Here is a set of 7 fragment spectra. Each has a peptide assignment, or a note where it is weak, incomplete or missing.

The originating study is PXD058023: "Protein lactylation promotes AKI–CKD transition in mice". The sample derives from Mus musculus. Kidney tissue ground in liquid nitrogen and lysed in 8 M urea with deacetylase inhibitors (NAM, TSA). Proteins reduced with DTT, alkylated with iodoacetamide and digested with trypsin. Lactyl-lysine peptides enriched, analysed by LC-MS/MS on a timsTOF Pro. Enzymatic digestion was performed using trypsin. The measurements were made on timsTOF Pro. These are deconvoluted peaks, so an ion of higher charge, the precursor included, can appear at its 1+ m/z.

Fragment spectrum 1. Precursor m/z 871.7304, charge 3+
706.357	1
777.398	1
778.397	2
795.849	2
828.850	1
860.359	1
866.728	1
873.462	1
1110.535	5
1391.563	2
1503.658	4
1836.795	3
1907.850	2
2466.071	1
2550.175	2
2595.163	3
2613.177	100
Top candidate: FHTVRDEEC(+57.02)SELSM(+15.99)VADK(+86.04)TEK
ID confidence: 35%
Annotated peaks:
mz,ion
706.357,y5
777.398,y6
1110.535,y9
1503.658,b12
795.849,b13^2
1836.795,b15
1907.850,b16
860.359,b14-H2O^2
2613.177,precursor

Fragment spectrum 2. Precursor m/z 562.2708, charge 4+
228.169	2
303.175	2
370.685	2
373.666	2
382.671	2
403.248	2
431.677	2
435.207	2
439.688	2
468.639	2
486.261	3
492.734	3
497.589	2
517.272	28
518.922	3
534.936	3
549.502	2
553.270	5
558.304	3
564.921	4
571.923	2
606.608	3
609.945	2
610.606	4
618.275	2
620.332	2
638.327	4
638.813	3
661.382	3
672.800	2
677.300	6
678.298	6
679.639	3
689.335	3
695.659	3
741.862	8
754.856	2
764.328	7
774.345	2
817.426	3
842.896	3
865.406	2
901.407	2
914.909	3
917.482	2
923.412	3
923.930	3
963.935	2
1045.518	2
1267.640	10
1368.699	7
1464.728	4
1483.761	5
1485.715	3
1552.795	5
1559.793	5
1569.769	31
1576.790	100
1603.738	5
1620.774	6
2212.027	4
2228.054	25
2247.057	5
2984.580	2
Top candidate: K(+86.04)GGVASGMKHVETNSC(+57.02)DVQR
ID confidence: 30%
Also possible: KGGVASGMK(+86.04)HVETNSC(+57.02)DVQR (confidence 5%)
The site of the modification is ambiguous.
Annotated peaks (top candidate):
mz,ion
303.175,y2
517.272,y4
677.300,y5
764.328,y6
382.671,y6^2
439.688,y7^2
672.800,y11^2
1603.738,y13
1267.640,b12
1368.699,b13
741.862,b14^2
1569.769,b15
865.406,b16^2
373.666,y6-H2O^2
901.407,y16-NH3^2
1464.728,b14-H2O
963.935,b18-NH3^2

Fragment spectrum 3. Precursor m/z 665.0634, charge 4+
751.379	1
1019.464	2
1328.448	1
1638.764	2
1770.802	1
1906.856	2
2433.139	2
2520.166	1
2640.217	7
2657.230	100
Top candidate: HSVGELQHMMAEC(+57.02)SK(+86.04)YHGQLTK
ID confidence: 30%
Annotated peaks:
mz,ion
1638.764,y13
1906.856,y15
2433.139,y20
2520.166,y21
751.379,b7
1019.464,b9
2657.230,precursor

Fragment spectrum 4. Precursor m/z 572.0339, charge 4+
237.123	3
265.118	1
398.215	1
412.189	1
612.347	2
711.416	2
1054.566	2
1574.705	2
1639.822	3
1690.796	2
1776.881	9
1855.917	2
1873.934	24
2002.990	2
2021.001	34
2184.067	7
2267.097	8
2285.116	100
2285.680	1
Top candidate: TYFPHFDVSHGSAQVK(+86.04)GHGK
ID confidence: 40%
Annotated peaks:
mz,ion
398.215,y4
612.347,y5
711.416,y6
1054.566,y10
1639.822,y15
1776.881,y16
1873.934,y17
2021.001,y18
2184.067,y19
265.118,b2
412.189,b3
1574.705,b14
1855.917,y17-H2O
2002.990,y18-H2O
237.123,a2
2285.116,precursor

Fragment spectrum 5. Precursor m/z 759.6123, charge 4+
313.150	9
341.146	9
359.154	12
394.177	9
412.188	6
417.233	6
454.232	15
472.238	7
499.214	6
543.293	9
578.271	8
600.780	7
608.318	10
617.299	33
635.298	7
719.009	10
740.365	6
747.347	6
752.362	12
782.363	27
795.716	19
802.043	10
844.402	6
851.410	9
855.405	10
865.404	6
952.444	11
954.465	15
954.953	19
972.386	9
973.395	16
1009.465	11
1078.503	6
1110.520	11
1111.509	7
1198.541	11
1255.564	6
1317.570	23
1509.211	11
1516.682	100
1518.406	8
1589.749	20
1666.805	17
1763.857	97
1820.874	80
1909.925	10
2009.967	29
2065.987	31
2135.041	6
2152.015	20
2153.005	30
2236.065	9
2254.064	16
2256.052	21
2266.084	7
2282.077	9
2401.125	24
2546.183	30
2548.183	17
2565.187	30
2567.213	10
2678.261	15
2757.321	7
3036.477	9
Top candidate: ESAAIYFTSGTSGPPK(+72.02)MAEHSHC(+57.02)SLGIK
ID confidence: 35%
Annotated peaks:
mz,ion
1763.857,y15
1820.874,y16
954.465,y17^2
2065.987,y19
2153.005,y20
2254.064,y21
2401.125,y22
855.405,y23^3
359.154,b4
472.238,b5
635.298,b6
782.363,b7
1666.805,b16
1111.509,b21^2
2135.041,y20-H2O
2236.065,y21-H2O
2546.183,y23-H2O
341.146,b4-H2O
454.232,b5-H2O
617.299,b6-H2O
865.404,b8-H2O
952.444,b9-H2O
1009.465,b10-H2O
1110.520,b11-H2O
394.177,internal YFT-H2O
412.188,internal YFT

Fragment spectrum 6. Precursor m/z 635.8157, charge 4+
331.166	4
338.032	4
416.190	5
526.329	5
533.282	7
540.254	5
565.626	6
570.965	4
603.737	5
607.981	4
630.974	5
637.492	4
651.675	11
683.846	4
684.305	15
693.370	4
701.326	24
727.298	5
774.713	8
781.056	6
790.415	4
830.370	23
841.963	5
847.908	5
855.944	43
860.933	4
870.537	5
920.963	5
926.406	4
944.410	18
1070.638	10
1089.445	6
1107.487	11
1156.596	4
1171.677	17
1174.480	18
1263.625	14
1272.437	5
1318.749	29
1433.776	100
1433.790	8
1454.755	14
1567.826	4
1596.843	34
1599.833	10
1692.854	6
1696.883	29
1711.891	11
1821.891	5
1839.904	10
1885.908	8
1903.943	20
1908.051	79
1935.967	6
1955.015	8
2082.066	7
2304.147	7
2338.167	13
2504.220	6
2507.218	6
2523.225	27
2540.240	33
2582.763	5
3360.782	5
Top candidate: AMQEQLENYDFTKFHSLK(+86.04)PK
ID confidence: 25%
Also possible: AMQEQLENYDFTK(+86.04)FHSLKPK (confidence 10%)
The site of the modification is ambiguous.
Annotated peaks (top candidate):
mz,ion
1070.638,y8
1171.677,y9
1318.749,y10
1433.776,y11
1596.843,y12
855.944,y13^2
570.965,y13^3
1839.904,y14
651.675,y15^3
2338.167,y18
701.326,b6
830.370,b7
944.410,b8
1107.487,b9
790.415,y12-NH3^2
1692.854,y13-H2O
1935.967,y15-NH3
684.305,b6-NH3
926.406,b8-H2O
2540.240,precursor

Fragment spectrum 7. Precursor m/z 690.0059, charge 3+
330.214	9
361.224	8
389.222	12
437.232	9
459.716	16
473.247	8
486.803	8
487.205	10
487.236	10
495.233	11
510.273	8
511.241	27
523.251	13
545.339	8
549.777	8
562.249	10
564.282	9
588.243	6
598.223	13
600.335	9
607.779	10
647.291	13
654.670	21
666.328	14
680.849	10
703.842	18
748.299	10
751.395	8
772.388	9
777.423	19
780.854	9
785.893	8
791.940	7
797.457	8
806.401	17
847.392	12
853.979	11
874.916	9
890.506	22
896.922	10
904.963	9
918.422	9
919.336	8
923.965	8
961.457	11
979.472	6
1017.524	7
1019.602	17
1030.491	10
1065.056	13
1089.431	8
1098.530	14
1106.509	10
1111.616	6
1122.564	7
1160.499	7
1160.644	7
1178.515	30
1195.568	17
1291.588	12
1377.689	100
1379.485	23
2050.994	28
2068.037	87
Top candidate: AMKDEEK(+86.04)MEILEM(+15.99)QLK
ID confidence: 30%
Annotated peaks:
mz,ion
777.423,y6
890.506,y7
510.273,y8^2
666.328,y15^3
918.422,b7
459.716,b7^2
1178.515,b9
1291.588,b10
961.457,b15^2
600.335,y5-CH4SO
1160.499,b9-H2O